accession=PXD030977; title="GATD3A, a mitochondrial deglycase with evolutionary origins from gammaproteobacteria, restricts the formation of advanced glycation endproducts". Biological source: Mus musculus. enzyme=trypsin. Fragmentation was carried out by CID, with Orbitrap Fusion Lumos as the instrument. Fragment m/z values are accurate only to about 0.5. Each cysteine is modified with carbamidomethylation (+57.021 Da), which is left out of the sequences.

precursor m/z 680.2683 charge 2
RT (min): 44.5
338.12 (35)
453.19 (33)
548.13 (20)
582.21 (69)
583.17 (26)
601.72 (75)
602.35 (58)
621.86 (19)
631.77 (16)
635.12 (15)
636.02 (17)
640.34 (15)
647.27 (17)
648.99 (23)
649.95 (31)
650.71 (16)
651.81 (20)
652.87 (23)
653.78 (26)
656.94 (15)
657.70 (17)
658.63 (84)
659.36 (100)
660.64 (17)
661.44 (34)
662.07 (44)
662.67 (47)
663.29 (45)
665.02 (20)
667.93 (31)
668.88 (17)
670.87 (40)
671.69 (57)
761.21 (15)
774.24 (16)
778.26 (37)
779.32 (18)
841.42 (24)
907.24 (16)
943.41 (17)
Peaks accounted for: 338.12 -> y2 | 453.19 -> y3 | 582.21 -> y4 | 943.41 -> y7 | 601.72 -> y9++ | 778.26 -> b6 | 907.24 -> b7 | 761.21 -> b6-NH3 | 583.17 -> y4 iso1 | 779.32 -> b6 iso1
Leading candidate: (carb)-NMQDM(ox)VEDYR (70%); alternatively (carb)-NM(ox)QDMVEDYR (15%); alternatively something unlisted (15%)
The doubt is over which residue is modified.
Species: Homo sapiens